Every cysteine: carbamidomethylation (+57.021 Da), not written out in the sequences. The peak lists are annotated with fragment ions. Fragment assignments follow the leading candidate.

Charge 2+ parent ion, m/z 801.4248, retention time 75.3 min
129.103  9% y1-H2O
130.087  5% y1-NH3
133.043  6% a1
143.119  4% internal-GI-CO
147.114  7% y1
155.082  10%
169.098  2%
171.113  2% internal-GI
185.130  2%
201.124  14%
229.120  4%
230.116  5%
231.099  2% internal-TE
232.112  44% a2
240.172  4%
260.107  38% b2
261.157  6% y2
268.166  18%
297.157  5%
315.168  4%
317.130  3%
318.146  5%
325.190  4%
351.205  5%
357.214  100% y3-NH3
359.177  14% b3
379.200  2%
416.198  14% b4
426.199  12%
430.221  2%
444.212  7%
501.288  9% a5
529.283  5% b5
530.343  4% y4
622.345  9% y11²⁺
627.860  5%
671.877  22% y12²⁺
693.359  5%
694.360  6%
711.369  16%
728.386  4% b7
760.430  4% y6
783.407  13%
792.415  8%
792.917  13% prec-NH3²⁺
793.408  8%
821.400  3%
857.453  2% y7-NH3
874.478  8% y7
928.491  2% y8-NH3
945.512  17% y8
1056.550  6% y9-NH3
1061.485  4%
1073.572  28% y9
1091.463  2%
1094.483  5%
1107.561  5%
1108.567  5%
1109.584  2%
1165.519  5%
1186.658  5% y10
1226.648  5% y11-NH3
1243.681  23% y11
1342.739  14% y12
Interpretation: CVVGIQANTERINK
P(correct): 90%
Mods: only the fixed ones; Molecular formula: C66H116N22O22S; Precursor error: -0.3 ppm; Matched intensity: 68%; Measured neutral mass: 1600.835 Da; Order not shown by the fragments: C1-V2, T9-E10, R11-I12

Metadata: The sample is from Homo sapiens. Sample details: material: colorectal tissue, microdissected cells (FFPE); clinical group: cancer. MS/MS fragmentation: HCD.